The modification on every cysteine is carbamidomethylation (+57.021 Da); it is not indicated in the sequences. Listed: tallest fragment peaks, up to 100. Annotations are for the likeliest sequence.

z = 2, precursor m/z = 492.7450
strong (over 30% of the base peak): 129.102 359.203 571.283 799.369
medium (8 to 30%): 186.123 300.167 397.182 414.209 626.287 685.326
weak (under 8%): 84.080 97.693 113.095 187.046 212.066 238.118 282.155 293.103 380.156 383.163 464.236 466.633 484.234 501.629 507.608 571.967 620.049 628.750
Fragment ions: y3 +PSR = 359.203 | y5 +PD = 571.283 | y6 +N = 685.326 | y7 +N = 799.369 | y8^2 +K = 464.236 | b2 +GK = 186.123 | b3 +N = 300.167 | b4 +N = 414.209 | b6 +PD = 626.287 | b3-18 = 282.155 | b4-17 = 397.182 | precursor-17^2 = 484.234 | immonium K-17 = 84.080
Likeliest peptide: GKNNPDPSR
Confidence: near certain
Modified residues: none; Molecular formula: C39H65N15O15; Calculated monoisotopic mass: 983.4785 Da; Precursor mass error: -3.1 ppm; Neutral mass: 983.475 Da; Order taken from the database: P5-D6, P7-R9

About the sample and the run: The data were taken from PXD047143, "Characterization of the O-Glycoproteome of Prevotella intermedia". Sample source (organism): Prevotella intermedia ATCC 25611 = DSM 20706. Recorded for this sample: strain: ATCC 25611. Protease used: trypsin. The mass spectrometer was Orbitrap Fusion Lumos.